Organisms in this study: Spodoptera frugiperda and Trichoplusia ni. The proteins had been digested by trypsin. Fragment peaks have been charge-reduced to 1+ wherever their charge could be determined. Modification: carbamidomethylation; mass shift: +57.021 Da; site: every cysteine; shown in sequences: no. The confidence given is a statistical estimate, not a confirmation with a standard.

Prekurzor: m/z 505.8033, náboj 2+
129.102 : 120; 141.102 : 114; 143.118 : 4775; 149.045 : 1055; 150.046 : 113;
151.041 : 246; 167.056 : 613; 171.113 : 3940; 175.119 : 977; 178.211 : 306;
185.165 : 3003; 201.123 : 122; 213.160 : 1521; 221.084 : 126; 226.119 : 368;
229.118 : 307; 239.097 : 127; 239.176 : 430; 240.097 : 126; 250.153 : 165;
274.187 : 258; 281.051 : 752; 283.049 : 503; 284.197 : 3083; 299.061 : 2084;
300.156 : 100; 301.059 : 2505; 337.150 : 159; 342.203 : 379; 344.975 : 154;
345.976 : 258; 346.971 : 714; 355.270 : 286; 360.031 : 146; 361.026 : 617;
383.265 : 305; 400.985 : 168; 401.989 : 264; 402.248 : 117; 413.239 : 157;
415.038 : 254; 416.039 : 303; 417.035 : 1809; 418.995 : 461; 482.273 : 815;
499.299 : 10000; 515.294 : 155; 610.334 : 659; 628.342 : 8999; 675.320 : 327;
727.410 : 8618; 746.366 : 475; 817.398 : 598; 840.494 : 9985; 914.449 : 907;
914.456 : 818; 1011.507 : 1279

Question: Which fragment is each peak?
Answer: 143.118 -> a2+ | 171.113 -> b2+ | 175.119 -> y1+ | 185.165 -> internal VL-CO | 201.123 -> internal VE-CO | 213.160 -> internal VL | 226.119 -> internal PQ | 229.118 -> internal VE | 250.153 -> y4++ | 274.187 -> y2+ | 284.197 -> b3+ | 342.203 -> internal LVE | 355.270 -> a4+ | 383.265 -> b4+ | 402.248 -> y3+ | 482.273 -> y4-NH3+ | 499.299 -> y4+ | 610.334 -> y5-H2O+ | 628.342 -> y5+ | 727.410 -> y6+ | 840.494 -> y7+

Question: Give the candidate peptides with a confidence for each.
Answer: AVLVEPQVR 0.99

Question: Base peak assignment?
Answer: That's y4+ at m/z 499.299, in other words the last 4 residues (PQVR), charge 1+.

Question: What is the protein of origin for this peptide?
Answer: Uncharacterized protein LOC113496067 (LOC113496067, A0A7E5VRR3, Trichoplusia ni), residues 272 to 280.

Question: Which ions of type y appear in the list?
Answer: y1, y2, y3, y4, y5, y6 and y7.